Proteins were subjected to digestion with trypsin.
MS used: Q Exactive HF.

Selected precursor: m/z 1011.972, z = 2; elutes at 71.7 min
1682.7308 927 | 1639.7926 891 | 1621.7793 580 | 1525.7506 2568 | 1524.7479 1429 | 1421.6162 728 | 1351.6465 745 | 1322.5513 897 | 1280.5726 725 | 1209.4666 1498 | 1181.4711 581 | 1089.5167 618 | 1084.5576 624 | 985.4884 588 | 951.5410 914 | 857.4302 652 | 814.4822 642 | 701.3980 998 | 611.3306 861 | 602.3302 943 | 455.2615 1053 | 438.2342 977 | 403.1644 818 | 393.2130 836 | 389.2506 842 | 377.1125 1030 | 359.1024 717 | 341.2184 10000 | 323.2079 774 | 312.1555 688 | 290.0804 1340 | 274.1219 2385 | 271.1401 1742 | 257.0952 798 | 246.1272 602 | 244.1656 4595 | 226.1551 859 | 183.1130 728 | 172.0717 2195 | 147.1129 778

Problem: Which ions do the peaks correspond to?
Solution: y1 +K at 147.11, y2 +P at 244.17, y3 +P at 341.22, y4 +N at 455.26, y5 +F at 602.33, y6 +V at 701.40, y7 +L at 814.48, y8 +H at 951.54, b2 +IC(+57.02) at 274.12, b3 +E at 403.16, b10 at 1209.47, b11 +L at 1322.55, b12 +V at 1421.62, b14 +FN at 1682.73, y2-H2O at 226.16, y3-H2O at 323.21, y4-NH3 at 438.23, a2 at 246.13, a10 at 1181.47, internal C(+57.02)E at 290.08, internal C(+57.02)ES-H2O at 359.10, internal C(+57.02)ES at 377.11

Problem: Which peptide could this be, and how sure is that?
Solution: IC(+57.02)ESC(+57.02)GTTYHLVFNPPK [99%]

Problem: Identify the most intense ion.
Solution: The m/z 341.2184 peak is y3, meaning the last 3 residues (PPK), charge 1+.